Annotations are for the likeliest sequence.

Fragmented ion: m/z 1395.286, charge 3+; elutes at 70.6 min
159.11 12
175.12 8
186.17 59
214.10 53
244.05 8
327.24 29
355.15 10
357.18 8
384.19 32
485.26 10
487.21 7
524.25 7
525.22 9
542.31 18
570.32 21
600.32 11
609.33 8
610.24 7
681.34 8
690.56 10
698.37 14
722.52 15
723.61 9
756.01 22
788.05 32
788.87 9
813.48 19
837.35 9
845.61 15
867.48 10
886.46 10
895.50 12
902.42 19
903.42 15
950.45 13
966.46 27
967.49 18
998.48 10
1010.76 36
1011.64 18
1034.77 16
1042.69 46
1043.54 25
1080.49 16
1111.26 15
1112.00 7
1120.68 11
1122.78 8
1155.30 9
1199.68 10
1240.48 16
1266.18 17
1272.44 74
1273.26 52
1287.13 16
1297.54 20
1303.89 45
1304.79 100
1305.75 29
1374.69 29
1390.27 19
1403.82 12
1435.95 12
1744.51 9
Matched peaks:
175.12 → y1
966.46 → y9
1080.49 → y10
609.33 → y11^2
722.52 → y13^2
788.05 → y14^2
845.61 → y15^2
1042.69 → y19^2
1111.26 → y20^2
1303.89 → y24^2
214.10 → b2
327.24 → b3
384.19 → b4
570.32 → b5
698.37 → b6
813.48 → b7
998.48 → b9
681.34 → b6-17
867.48 → b8-17
186.17 → a2
542.31 → a5
159.11 → imm W
967.49 → y9 iso1
ID: NVLGWQDANSTEFDPTTSHPVVVDMPEHNPGQM[Oxidation]GGTM[Oxidation]R, probability 30% / NVLGWQDANSTEFDPTTSHPVVVDMPEHNP[Oxidation]GQM[Oxidation]GGTMR, probability 5%
Observed mass: 4182.836 Da

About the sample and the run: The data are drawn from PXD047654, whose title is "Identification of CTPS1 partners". The sample comes from Homo sapiens. The sample: strain: HEK293T; material: cells; extract: GFP-Trap immunoprecipitate, on-bead tryptic digest. Digest: trypsin. The mass spectrometer used was Orbitrap Fusion, with HCD as the fragmentation method. Fragment tolerance: 0.5 m/z.